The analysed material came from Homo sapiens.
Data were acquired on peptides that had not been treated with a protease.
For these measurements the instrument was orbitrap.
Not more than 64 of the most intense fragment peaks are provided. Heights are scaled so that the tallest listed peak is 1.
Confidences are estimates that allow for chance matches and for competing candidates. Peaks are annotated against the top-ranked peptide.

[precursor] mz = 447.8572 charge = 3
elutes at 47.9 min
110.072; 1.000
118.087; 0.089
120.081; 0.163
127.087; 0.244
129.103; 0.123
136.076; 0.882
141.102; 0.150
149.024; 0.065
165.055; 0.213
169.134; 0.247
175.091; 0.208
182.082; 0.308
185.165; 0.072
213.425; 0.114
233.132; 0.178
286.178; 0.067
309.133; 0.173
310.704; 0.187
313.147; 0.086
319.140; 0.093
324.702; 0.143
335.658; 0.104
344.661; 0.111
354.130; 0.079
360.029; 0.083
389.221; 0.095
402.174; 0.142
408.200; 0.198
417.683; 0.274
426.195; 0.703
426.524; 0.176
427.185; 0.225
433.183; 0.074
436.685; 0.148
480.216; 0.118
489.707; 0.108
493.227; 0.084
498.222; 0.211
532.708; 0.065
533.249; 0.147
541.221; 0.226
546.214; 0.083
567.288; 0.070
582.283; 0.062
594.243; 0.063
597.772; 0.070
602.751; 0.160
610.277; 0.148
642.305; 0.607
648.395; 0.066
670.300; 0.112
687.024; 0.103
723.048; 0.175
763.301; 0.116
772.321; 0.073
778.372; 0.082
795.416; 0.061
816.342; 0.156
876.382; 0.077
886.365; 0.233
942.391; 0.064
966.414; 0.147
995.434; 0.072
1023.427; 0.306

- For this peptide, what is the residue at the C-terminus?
  Residue: tyrosine (Y).

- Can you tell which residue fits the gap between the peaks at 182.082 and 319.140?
  The step is 137.058; histidine (H) has residue mass 137.059 and matches it.

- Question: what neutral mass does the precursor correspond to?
  In daltons, 1340.550, from (m/z − 1.00728) × 3.

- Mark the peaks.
  182.082 y1+ +Y; 319.140 y2+ +H; 433.183 y3+ +N; 426.195 y6++ +FRD; 966.414 y7+ +D; 541.221 y8++ +D; 597.772 y9++ +L; 1023.427 b8+; 417.683 y6-NH3++; 532.708 y8-NH3++; 427.185 b4-CH4SO+; 233.132 a2+; 995.434 a8+; 426.524 precursor-CH4SO+++; 533.249 internal-FRDN; 110.072 Imm-H; 120.081 Imm-F; 136.076 Imm-Y

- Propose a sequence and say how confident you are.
  M(ox)LDDFRDNHY (prob. 0.99)

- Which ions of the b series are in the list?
  b8.

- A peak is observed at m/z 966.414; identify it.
  The peak at m/z 966.414 is y7+: the last 7 residues (DFRDNHY), charge 1+.

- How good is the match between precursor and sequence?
  Expected m/z 447.8558; deviation +3.1 ppm.

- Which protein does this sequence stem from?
  Zinc finger and BTB domain-containing protein 1 (ZBTB1, Q9Y2K1), residues 507 to 516.